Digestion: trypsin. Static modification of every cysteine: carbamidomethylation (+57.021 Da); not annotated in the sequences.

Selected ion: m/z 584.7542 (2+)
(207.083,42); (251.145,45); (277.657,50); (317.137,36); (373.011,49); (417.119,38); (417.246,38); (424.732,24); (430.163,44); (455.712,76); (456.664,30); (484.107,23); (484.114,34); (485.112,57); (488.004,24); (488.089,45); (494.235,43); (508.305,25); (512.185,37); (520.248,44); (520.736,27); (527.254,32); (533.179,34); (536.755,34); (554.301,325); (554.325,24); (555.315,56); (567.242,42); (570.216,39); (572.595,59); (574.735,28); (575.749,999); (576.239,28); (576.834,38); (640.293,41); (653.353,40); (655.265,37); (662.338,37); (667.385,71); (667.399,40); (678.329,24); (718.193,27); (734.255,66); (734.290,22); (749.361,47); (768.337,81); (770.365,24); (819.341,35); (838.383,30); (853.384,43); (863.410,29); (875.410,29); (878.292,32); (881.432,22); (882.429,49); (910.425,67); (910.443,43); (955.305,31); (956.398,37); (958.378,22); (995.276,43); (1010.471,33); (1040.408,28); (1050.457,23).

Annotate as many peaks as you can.
417.25 y3 +LER, 554.30 y4 +H, 277.66 y4(2+), 667.39 y5 +I, 910.43 y6 +Y[Phospho], 455.71 y6(2+), 484.11 b3-H2O, 734.26 b5-H2O, 575.75 precursor-H2O(2+), 576.24 precursor-NH3(2+)

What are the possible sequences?
EEY[Phospho]IHLER
How sure: fairly high

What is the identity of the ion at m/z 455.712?
The m/z 455.712 peak is y6(2+), meaning the last 6 residues (YIHLER), charge 2+.

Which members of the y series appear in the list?
y3, y4, y5 and y6.

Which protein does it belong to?
DBF4-type zinc finger-containing protein 2 (ZDBF2, Q9HCK1), residues 855 to 862.